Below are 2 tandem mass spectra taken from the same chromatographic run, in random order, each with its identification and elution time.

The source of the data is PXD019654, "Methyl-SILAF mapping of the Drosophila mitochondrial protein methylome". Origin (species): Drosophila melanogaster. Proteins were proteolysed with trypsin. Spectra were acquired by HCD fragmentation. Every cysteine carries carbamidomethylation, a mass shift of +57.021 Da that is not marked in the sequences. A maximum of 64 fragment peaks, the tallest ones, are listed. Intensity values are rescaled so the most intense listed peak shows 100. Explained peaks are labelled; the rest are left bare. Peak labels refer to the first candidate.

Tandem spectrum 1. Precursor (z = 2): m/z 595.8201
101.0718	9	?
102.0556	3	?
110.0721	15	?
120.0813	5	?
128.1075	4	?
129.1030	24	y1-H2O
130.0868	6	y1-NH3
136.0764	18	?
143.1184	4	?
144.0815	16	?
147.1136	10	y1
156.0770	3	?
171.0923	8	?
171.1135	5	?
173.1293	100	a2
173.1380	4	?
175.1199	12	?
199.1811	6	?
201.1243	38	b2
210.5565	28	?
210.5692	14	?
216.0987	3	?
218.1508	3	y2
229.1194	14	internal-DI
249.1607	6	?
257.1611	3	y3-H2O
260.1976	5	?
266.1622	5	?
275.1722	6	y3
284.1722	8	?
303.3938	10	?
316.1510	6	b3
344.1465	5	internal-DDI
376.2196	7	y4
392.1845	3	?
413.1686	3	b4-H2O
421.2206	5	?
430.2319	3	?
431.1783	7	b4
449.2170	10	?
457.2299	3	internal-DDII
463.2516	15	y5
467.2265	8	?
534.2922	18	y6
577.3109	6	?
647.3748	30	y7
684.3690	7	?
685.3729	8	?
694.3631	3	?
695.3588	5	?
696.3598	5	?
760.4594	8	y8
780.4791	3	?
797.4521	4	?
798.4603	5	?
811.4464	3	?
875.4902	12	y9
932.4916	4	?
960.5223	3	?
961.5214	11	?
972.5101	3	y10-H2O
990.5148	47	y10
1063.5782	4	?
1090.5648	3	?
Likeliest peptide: TVDDIIASTGAK
Est. probability: 99%
RT (min): 81.8

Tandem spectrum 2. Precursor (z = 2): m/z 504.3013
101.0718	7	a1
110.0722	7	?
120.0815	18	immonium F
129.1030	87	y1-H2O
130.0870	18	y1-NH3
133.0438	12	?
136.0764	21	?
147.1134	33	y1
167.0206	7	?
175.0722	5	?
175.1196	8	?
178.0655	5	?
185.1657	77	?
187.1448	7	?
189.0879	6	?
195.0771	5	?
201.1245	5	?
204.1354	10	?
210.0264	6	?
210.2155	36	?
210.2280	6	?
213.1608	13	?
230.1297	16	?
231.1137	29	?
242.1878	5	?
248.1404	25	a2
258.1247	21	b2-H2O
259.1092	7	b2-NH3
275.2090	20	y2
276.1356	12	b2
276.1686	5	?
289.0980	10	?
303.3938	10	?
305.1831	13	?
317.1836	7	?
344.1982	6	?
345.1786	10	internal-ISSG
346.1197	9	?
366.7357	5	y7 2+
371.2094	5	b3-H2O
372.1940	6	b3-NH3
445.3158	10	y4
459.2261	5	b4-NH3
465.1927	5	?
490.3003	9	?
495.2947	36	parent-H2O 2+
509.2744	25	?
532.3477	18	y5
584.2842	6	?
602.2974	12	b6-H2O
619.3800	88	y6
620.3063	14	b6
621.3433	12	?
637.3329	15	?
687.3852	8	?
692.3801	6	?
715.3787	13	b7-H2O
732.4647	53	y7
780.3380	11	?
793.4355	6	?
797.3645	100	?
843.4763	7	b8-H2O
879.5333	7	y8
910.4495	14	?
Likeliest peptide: QFISSGLKK
Est. probability: 99%
RT (min): 61.9